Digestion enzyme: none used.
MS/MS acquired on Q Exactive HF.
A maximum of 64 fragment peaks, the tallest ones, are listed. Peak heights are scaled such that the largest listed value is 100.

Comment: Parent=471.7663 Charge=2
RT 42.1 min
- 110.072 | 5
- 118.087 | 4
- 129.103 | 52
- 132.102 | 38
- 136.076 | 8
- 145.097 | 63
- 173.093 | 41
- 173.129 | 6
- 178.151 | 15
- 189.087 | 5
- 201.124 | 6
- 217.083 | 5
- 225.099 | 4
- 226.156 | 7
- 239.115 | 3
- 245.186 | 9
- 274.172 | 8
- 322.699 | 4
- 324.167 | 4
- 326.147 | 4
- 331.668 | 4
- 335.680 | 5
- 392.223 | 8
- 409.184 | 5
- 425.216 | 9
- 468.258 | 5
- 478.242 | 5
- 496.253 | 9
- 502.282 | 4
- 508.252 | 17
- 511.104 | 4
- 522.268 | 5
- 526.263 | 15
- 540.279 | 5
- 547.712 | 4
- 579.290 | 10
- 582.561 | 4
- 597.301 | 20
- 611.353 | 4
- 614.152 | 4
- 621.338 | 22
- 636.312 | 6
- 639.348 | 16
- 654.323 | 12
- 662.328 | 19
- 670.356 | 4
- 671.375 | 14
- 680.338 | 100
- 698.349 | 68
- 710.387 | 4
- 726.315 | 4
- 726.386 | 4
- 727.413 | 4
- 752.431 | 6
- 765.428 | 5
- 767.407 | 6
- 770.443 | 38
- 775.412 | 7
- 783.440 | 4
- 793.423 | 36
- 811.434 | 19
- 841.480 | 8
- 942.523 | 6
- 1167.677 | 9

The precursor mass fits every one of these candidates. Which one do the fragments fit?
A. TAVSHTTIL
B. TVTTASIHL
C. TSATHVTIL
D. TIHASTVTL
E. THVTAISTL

Option A: TAVSHTTIL. Matched b and y fragment ions: 10 for A, 4 for B, 7 for C, 4 for D and 5 for E.

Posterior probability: 0.99
Matched peaks:
m/z 132.10: y1
m/z 245.19: y2
m/z 671.38: y6
m/z 770.44: y7
m/z 841.48: y8
m/z 173.09: b2
m/z 496.25: b5
m/z 597.30: b6
m/z 698.35: b7
m/z 811.43: b8
m/z 752.43: y7-H2O
m/z 478.24: b5-H2O
m/z 579.29: b6-H2O
m/z 680.34: b7-H2O
m/z 793.42: b8-H2O
m/z 145.10: a2
m/z 468.26: a5
m/z 670.36: a7
m/z 783.44: a8
m/z 942.52: precursor
m/z 225.10: int SH
m/z 239.12: int HT
m/z 324.17: int VSH
m/z 326.15: int SHT
m/z 425.22: int VSHT
m/z 110.07: imm. H